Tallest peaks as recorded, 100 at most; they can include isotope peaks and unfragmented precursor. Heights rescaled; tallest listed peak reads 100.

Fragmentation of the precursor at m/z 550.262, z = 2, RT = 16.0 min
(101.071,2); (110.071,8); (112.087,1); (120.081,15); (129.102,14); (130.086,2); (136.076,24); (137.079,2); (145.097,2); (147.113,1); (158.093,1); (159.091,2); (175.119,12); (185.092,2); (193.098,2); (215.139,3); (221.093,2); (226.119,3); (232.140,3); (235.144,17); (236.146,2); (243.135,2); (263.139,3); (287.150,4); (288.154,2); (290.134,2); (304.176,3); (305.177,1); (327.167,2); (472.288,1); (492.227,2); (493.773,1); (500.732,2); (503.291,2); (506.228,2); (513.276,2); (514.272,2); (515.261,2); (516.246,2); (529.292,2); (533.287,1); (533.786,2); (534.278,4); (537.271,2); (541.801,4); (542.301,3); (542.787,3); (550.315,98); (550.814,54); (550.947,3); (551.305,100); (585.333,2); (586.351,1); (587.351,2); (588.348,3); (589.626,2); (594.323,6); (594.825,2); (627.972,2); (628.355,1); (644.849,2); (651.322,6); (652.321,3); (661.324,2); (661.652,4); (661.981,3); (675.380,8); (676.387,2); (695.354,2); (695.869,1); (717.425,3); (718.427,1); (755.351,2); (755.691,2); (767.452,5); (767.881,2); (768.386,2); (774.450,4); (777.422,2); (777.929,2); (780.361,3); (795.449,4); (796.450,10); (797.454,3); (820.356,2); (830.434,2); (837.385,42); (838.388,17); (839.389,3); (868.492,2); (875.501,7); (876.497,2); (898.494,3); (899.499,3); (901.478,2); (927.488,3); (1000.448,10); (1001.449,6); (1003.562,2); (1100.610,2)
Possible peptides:
1. VYGENNTFR 0.99
Modifications: none
Monoisotopic mass: 1098.5094 Da
Intensity explained: 28%
Bond coverage: 5 of 8
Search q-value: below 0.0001
Taxon: Akkermansia muciniphila
Order not shown by the fragments: N5-F8
Fragment matches: 112.087 immonium R-NH3 | 120.081 immonium F | 136.076 immonium Y | 137.079 immonium Y iso1 | 158.093 y1-NH3 | 175.119 y1 | 193.098 int YG-CO | 221.093 int YG | 235.144 a2 | 236.146 a2 iso1 | 263.139 b2 | 304.176 y2-H2O | 305.177 y2-H2O iso1 | 500.732 y8++ | 651.322 y5 | 652.321 y5 iso1 | 780.361 y6 | 820.356 y7-NH3 | 837.385 y7 | 838.388 y7 iso1 | 839.389 y7 iso2 | 1000.448 y8 | 1001.449 y8 iso1
Likely co-fragmented peptide: GGFTTSPQTVSGVKER (3+, m/z 550.95): 588.348 y5 | 675.380 y6 | 774.450 y7 | 1100.610 y10

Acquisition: The origin of the sample is Akkermansia muciniphila ATCC BAA-835. Recorded for this sample: strain: MucT (ATCC BAA-835); material: cells; medium: basal medium; treatment: vehicle control; time: 21 h. Digestion was done with trypsin. Instrument used: Orbitrap Exploris 480. Fragmentation used: HCD.